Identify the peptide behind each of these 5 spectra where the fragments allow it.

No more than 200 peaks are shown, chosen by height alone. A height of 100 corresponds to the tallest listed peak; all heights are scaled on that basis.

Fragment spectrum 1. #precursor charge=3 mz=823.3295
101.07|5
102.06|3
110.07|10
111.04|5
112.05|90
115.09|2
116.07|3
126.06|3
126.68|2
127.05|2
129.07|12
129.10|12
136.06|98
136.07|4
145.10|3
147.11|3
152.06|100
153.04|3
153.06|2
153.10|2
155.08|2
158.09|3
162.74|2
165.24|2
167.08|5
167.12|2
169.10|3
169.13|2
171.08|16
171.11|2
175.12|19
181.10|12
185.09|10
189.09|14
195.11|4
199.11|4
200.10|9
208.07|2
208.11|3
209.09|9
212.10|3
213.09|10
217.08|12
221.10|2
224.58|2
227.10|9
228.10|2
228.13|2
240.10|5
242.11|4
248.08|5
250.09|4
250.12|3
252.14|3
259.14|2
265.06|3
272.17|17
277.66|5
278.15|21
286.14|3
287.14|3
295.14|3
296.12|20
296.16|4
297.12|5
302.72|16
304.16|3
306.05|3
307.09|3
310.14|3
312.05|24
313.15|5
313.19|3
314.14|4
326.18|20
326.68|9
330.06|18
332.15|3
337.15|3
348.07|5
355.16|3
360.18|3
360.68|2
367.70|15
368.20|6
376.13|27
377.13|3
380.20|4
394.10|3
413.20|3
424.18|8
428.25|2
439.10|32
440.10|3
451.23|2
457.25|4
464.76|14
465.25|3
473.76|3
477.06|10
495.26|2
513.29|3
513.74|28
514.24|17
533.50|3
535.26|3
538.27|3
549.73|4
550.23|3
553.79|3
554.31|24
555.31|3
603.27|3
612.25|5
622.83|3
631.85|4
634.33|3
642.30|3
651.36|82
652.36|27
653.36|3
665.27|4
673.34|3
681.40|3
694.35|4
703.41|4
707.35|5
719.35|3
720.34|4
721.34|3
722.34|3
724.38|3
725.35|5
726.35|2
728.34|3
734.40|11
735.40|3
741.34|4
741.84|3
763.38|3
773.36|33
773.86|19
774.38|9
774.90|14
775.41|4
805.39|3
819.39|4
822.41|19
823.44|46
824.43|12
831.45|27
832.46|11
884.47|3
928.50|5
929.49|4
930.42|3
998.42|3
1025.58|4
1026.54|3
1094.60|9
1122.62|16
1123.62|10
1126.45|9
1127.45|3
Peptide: TDPDTMHTSSGT(ph)EPPT(ph)PPNAPR at M+2, probability 0.35; alternatively TDPDTMHTS(ph)SGTEPPT(ph)PPNAPR at M+2, probability 0.15; alternatively TDPDTMHTSS(ph)GTEPPT(ph)PPNAPR at M+2, probability 0.10; alternatively TDPDT(ph)MHTSSGTEPPT(ph)PPNAPR at M+2, probability 0.10; alternatively something unlisted, probability 0.30
Fragment matches for the leading candidate:
m/z 175.12: y1
m/z 272.17: y2
m/z 457.25: y4
m/z 554.31: y5
m/z 277.66: y5(2+)
m/z 651.36: y6
m/z 326.18: y6(2+)
m/z 513.74: y9(2+)
m/z 217.08: b2
m/z 314.14: b3
m/z 158.09: y1-NH3
m/z 634.33: y6-NH3
m/z 734.40: y7-H3PO4
m/z 367.70: y7-H3PO4(2+)
m/z 831.45: y8-H3PO4
m/z 928.50: y9-H3PO4
m/z 464.76: y9-H3PO4(2+)
m/z 296.12: b3-H2O
m/z 189.09: a2
m/z 286.14: a3
m/z 376.13: int PPT(ph)
m/z 380.20: int PPNA
m/z 102.06: E immonium
m/z 110.07: H immonium
m/z 326.68: y6(2+)+i
m/z 377.13: int PPT(ph)+i
m/z 465.25: y9-H3PO4(2+)+i
m/z 514.24: y9(2+)+i
m/z 555.31: y5+i
m/z 652.36: y6+i
m/z 735.40: y7-H3PO4+i
m/z 832.46: y8-H3PO4+i

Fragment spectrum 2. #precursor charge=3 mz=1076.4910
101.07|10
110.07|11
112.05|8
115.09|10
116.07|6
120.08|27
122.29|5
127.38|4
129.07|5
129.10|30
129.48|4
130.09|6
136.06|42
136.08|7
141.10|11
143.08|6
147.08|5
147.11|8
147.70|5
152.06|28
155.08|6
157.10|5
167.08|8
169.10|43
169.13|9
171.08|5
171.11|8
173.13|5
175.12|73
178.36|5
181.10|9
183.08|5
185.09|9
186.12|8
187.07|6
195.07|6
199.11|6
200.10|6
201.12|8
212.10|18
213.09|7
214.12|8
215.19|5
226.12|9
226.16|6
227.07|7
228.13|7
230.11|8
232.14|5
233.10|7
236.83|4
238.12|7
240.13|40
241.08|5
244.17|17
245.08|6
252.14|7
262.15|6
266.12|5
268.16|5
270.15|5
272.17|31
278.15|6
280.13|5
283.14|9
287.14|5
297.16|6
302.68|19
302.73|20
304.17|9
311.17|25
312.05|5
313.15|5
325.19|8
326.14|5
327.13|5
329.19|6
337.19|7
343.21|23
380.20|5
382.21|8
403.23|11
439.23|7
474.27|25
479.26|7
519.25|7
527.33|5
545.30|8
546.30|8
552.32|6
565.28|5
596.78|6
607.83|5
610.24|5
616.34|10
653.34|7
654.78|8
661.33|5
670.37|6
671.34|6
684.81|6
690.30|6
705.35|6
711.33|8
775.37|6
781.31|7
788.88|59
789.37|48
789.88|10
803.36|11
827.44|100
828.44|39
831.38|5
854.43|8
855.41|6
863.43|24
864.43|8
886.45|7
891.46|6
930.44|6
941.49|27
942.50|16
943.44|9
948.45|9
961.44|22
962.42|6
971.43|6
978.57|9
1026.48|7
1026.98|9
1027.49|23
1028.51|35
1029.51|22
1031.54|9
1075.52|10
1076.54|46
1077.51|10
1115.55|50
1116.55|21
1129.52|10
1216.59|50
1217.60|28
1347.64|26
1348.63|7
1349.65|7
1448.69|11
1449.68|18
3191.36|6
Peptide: S(ph)APPTRTST(ph)PAPAAAAGLTMTSSNPNAAAVER at M+1, probability 0.50; alternatively S(ph)APPTRTS(ph)TPAPAAAAGLTMTSSNPNAAAVER at M+1, probability 0.15; alternatively S(ph)APPTRT(ph)STPAPAAAAGLTMTSSNPNAAAVER at M+1, probability 0.10; alternatively SAPPT(ph)RTST(ph)PAPAAAAGLTMTSSNPNAAAVER at M+1, probability 0.10; alternatively something unlisted, probability 0.15
Fragment matches for the leading candidate:
m/z 175.12: y1
m/z 304.17: y2
m/z 403.23: y3
m/z 474.27: y4
m/z 545.30: y5
m/z 616.34: y6
m/z 827.44: y8
m/z 941.49: y9
m/z 1028.51: y10
m/z 1115.55: y11
m/z 1216.59: y12
m/z 1347.64: y13
m/z 1448.69: y14
m/z 690.30: b6
m/z 287.14: y2-NH3
m/z 1027.49: y22-NH3(2+)
m/z 238.12: b3-H3PO4
m/z 1129.52: b11-H3PO4
m/z 684.81: b14-H3PO4(2+)
m/z 200.10: int AAG
m/z 214.12: int AAA
m/z 240.13: int APA
m/z 283.14: int PNA
m/z 311.17: int APAA
m/z 382.21: int PAAAA
m/z 439.23: int PAAAAG
m/z 479.26: int PAPAAA
m/z 546.30: y5+i
m/z 828.44: y8+i
m/z 1029.51: y10+i
m/z 1116.55: y11+i
m/z 1217.60: y12+i
m/z 1348.63: y13+i

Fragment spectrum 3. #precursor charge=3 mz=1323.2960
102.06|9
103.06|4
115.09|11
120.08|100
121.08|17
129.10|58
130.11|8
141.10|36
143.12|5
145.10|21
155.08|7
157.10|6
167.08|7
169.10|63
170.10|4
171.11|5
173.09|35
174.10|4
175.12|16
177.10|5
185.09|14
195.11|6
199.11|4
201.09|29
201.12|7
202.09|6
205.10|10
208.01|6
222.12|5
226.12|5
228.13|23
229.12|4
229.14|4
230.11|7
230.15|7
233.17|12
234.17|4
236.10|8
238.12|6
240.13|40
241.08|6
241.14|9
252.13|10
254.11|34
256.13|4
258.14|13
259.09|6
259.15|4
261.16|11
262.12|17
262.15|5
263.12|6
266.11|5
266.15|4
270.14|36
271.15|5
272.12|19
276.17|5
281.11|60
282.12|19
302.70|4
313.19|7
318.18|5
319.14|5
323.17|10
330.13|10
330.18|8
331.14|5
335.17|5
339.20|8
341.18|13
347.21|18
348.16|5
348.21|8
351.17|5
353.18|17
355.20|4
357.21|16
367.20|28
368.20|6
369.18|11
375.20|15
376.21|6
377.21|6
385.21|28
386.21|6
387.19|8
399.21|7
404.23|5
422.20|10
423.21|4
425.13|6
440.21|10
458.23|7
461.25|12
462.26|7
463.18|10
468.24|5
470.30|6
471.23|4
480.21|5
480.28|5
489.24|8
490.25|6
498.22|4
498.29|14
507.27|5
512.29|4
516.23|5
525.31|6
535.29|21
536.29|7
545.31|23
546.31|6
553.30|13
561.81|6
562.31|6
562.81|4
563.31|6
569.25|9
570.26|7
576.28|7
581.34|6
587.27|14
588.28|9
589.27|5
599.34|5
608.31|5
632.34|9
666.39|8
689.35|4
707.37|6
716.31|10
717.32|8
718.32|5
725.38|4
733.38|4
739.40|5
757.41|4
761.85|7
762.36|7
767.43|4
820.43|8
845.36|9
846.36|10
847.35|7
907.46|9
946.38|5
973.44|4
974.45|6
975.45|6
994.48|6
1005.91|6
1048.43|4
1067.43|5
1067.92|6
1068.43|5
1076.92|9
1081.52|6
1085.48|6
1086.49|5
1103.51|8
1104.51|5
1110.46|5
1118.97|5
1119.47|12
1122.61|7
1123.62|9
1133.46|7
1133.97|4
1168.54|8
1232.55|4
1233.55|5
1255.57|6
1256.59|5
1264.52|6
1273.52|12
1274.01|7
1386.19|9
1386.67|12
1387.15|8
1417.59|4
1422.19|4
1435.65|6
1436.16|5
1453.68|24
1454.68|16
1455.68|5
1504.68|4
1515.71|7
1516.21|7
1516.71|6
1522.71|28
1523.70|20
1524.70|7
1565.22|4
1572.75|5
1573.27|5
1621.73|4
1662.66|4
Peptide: TAPAPSSIITSAPYSDLTETLTKS(ph)PTSSSSSSTSPATTR at M+2, probability 0.80; alternatively something unlisted, probability 0.20
Fragment matches:
m/z 175.12: y1
m/z 276.17: y2
m/z 545.31: y5
m/z 632.34: y6
m/z 733.38: y7
m/z 367.20: y7(2+)
m/z 820.43: y8
m/z 907.46: y9
m/z 994.48: y10
m/z 1081.52: y11
m/z 1168.54: y12
m/z 1255.57: y13
m/z 1453.68: y15
m/z 173.09: b2
m/z 270.14: b3
m/z 341.18: b4
m/z 725.38: b8
m/z 1522.71: y16-H3PO4
m/z 761.85: y16-H3PO4(2+)
m/z 973.44: y19-NH3(2+)
m/z 1386.19: y27-H3PO4(2+)
m/z 155.08: b2-H2O
m/z 252.13: b3-H2O
m/z 323.17: b4-H2O
m/z 507.27: b6-H2O
m/z 707.37: b8-H2O
m/z 1565.22: b31-NH3(2+)
m/z 145.10: a2
m/z 313.19: a4
m/z 238.12: int APS-H2O
m/z 240.13: int APA
m/z 254.11: int PSS-H2O
m/z 256.13: int APS
m/z 266.15: int PAP
m/z 272.12: int PSS
m/z 353.18: int PAPS
m/z 385.21: int PSSI
m/z 440.21: int PAPSS
m/z 463.18: int PYSD
m/z 498.29: int PSSII
m/z 553.30: int PAPSSI
m/z 599.34: int PSSIIT
m/z 102.06: E immonium
m/z 174.10: b2+i
m/z 241.14: int APA+i
m/z 271.15: b3+i
m/z 386.21: int PSSI+i
m/z 546.31: y5+i
m/z 762.36: y16-H3PO4(2+)+i
m/z 1256.59: y13+i
m/z 1454.68: y15+i
m/z 1455.68: y15+2i
m/z 1523.70: y16-H3PO4+i
m/z 1524.70: y16-H3PO4+2i

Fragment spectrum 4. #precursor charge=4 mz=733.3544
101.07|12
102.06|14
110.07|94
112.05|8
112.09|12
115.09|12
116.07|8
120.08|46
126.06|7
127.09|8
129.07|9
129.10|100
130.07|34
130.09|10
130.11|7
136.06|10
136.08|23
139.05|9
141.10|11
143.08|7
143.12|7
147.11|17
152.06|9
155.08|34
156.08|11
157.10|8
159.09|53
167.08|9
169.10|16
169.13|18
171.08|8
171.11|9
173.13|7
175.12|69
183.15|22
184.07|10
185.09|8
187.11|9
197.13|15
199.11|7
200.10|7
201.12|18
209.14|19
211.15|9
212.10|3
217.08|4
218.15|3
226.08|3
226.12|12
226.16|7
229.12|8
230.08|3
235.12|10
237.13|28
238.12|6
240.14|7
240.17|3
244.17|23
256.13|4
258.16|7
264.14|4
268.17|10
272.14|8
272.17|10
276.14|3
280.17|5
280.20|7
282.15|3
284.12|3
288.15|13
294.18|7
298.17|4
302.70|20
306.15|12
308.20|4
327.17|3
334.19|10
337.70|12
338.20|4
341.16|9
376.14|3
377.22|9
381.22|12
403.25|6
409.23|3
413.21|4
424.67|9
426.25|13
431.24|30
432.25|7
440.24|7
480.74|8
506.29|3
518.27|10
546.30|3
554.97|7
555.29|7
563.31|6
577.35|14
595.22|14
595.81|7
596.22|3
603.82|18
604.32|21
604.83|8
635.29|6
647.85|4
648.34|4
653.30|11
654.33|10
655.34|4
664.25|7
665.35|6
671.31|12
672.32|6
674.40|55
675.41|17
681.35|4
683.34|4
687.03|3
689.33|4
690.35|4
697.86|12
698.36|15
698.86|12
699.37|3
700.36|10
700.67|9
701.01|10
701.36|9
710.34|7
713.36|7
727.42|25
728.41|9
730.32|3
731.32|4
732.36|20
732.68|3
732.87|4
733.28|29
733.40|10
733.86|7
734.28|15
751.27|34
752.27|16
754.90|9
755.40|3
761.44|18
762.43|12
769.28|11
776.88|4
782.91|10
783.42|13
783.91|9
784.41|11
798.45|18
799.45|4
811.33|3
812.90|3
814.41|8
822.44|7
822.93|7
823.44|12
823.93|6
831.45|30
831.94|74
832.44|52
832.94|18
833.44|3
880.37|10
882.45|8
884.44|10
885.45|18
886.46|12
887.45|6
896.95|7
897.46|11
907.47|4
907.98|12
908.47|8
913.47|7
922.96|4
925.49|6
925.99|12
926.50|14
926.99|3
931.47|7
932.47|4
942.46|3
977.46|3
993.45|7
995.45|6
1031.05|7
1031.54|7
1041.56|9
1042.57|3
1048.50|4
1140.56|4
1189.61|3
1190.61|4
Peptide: RTS(ph)VSAESLKPVTDNSDNWSPPVHPK at M+2, probability 0.40; alternatively RT(ph)SVSAESLKPVTDNSDNWSPPVHPK at M+2, probability 0.25; alternatively RTSVS(ph)AESLKPVTDNSDNWSPPVHPK at M+2, probability 0.15; alternatively RTSVSAES(ph)LKPVTDNSDNWSPPVHPK at M+2, probability 0.05
Fragment matches for the leading candidate:
m/z 147.11: y1
m/z 244.17: y2
m/z 381.22: y3
m/z 577.35: y5
m/z 674.40: y6
m/z 337.70: y6(2+)
m/z 761.44: y7
m/z 689.33: y12(2+)
m/z 258.16: b2
m/z 811.33: b7
m/z 129.10: y1-H2O
m/z 130.09: y1-NH3
m/z 226.16: y2-H2O
m/z 327.17: b3-H3PO4
m/z 426.25: b4-H3PO4
m/z 713.36: b7-H3PO4
m/z 880.37: b8-H2O
m/z 913.47: b9-H3PO4
m/z 993.45: b9-H2O
m/z 1041.56: b10-H3PO4
m/z 710.34: b13-NH3(2+)
m/z 885.45: b17-H3PO4(2+)
m/z 942.46: b18-H3PO4(2+)
m/z 264.14: int SPP-H2O
m/z 282.15: int SPP
m/z 294.18: int PPV
m/z 334.19: int PVH
m/z 413.21: int PVTD
m/z 431.24: int PPVH
m/z 102.06: E immonium
m/z 110.07: H immonium
m/z 112.09: R-NH3 immonium
m/z 159.09: W immonium
m/z 130.11: y1-H2O+i
m/z 338.20: y6(2+)+i
m/z 432.25: int PPVH+i
m/z 675.41: y6+i
m/z 762.43: y7+i
m/z 1042.57: b10-H3PO4+i

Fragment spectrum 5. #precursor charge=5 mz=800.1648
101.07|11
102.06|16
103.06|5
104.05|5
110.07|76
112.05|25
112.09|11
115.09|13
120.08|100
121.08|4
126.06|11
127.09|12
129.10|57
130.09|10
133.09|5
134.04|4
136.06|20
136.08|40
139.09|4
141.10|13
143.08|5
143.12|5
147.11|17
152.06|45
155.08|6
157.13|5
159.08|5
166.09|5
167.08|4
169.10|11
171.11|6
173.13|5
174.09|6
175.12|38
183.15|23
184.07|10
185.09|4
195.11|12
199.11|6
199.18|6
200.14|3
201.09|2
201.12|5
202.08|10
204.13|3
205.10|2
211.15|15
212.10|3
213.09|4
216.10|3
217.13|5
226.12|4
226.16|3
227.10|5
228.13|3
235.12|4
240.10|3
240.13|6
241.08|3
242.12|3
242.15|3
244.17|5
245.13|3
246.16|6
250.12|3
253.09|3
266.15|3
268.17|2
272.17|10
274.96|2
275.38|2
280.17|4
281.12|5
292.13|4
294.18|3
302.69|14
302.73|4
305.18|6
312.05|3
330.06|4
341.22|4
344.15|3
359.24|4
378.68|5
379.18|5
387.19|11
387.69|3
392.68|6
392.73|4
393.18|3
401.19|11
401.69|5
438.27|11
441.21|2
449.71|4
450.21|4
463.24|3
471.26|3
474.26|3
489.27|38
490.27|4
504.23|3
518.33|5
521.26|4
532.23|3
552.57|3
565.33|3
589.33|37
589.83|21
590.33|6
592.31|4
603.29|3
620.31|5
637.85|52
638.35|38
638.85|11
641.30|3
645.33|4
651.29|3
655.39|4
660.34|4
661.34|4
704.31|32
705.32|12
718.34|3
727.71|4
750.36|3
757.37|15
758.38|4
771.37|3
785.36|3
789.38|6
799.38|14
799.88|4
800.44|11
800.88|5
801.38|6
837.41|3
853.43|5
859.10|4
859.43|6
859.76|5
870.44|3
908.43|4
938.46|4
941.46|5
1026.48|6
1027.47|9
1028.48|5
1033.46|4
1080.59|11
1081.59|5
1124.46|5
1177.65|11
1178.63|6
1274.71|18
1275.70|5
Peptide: NSYRNS(ph)PPAGPTS(ph)PLDTHHHDAAHPPPLIHMPSSAK at M+2, probability 0.70; alternatively NSYRNS(ph)PPAGPT(ph)SPLDTHHHDAAHPPPLIHMPSSAK at M+2, probability 0.10; alternatively NSYRNS(ph)PPAGPTSPLDT(ph)HHHDAAHPPPLIHMPSSAK at M+2, probability 0.05
Fragment matches for the leading candidate:
m/z 147.11: y1
m/z 305.18: y3
m/z 489.27: y5
m/z 620.31: y6
m/z 757.37: y7
m/z 870.44: y8
m/z 1080.59: y10
m/z 1177.65: y11
m/z 589.33: y11(2+)
m/z 1274.71: y12
m/z 637.85: y12(2+)
m/z 471.26: y13(3+)
m/z 727.71: y20(3+)
m/z 202.08: b2
m/z 521.26: b4
m/z 1124.46: b10
m/z 129.10: y1-H2O
m/z 130.09: y1-NH3
m/z 200.14: y2-H2O
m/z 201.12: y2-NH3
m/z 603.29: y6-NH3
m/z 853.43: y8-NH3
m/z 184.07: b2-H2O
m/z 704.31: b6-H3PO4
m/z 401.19: b7-H3PO4(2+)
m/z 449.71: b8-H3PO4(2+)
m/z 1026.48: b10-H3PO4
m/z 174.09: a2
m/z 226.12: int PAG
m/z 266.15: int PPA
m/z 518.33: int PPPLI
m/z 104.05: M immonium
m/z 110.07: H immonium
m/z 112.09: R-NH3 immonium
m/z 136.08: Y immonium
m/z 401.69: b7-H3PO4(2+)+i
m/z 450.21: b8-H3PO4(2+)+i
m/z 490.27: y5+i
m/z 589.83: y11(2+)+i
m/z 590.33: y11(2+)+2i
m/z 638.35: y12(2+)+i
m/z 638.85: y12(2+)+2i
m/z 705.32: b6-H3PO4+i
m/z 758.38: y7+i
m/z 1081.59: y10+i

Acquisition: The sample material stems from Neurospora crassa. The proteins had been digested by trypsin. Instrument = Q Exactive.